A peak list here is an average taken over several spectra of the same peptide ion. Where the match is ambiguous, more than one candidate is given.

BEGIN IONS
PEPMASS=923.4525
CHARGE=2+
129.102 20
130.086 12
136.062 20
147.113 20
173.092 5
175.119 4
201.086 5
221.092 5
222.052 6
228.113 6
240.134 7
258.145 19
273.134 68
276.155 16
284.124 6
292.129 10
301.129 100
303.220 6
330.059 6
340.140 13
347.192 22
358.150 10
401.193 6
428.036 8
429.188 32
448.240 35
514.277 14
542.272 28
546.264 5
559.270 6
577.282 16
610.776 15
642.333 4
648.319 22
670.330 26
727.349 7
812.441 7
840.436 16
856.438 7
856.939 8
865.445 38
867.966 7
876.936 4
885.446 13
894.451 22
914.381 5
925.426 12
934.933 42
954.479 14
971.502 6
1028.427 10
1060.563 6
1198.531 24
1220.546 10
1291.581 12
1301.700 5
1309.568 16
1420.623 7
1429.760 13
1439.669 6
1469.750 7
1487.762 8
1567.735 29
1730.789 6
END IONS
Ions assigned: 129.10: y1-H2O | 130.09: y1-NH3 | 147.11: y1 | 173.09: internal-AE-CO | 201.09: internal-AE | 221.09: internal-YG | 258.15: y2-H2O | 273.13: a2 | 276.16: y2 | 292.13: internal-YGA | 301.13: b2 | 340.14: b3-H2O | 347.19: y3 | 358.15: b3 | 401.19: a4 | 429.19: b4 | 514.28: a5 | 542.27: b5 | 642.33: a6 | 670.33: b6 | 727.35: b7 | 812.44: a8 | 840.44: b8 | 954.48: b9
Proposed peptide: HYGALQGLNK(cm)AET(cm)AEK
P(correct): 98%
Close rivals: n/a
Intensity explained: 49%
Protein's organism: Escherichia coli
Residues the ladder does not order: H1-Y2, K10-T13

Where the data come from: Sample: Escherichia coli. Fragmentation = HCD.